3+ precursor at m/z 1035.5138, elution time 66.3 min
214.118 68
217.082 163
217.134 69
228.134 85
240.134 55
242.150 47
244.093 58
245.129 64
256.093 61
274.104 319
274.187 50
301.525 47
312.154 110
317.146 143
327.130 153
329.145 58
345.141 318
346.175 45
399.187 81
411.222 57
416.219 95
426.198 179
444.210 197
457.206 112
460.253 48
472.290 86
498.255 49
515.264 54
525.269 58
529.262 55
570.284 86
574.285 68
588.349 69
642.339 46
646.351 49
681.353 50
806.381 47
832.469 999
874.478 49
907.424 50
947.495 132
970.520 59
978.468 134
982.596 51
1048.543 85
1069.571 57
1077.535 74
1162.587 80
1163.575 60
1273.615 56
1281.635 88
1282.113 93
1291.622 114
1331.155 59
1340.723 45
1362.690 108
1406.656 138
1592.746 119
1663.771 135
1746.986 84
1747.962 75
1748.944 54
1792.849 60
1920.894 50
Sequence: SEGAVVSAEQLLEKAWDENTDPFTNVVR
How sure: confident, 99%
Mods: none
Theoretical neutral mass: 3103.5098 Da
Matched intensity: 66%
Taxon: Streptomyces peucetius
Observed mass: 3103.520 Da
Fragment assignments: 832.47 is y7; 274.10 is b3; 345.14 is b4; 444.21 is b5; 426.20 is b5-H2O; 217.08 is b2; 327.13 is b4-H2O; 317.15 is a4; 1406.66 is y12; 1663.77 is y14; 947.50 is y8; 1592.75 is y13; 1291.62 is y11; 1281.64 is y22(2+); 1048.54 is y9; 228.13 is int. GAV; 1162.59 is y10; 588.35 is y5; 217.13 is int. PF-CO; 214.12 is int. NV; 245.13 is int. PF; 256.09 is b3-H2O; 1331.16 is y23(2+); 525.27 is b6-H2O; 329.15 is int. AEQ; 244.09 is int. EN; 1273.62 is y11-H2O; 515.26 is int. EKAW; 1920.89 is y16; 274.19 is y2; 242.15 is int. QL; 346.18 is int. PFT

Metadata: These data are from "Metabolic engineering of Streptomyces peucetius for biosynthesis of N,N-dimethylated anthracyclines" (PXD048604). Derived from Streptomyces peucetius subsp. caesius. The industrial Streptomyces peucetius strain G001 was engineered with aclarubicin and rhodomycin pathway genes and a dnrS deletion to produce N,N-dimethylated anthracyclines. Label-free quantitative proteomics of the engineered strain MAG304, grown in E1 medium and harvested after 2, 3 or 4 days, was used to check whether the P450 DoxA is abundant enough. Proteins were proteolysed with trypsin. Measured on Q Exactive HF (HCD).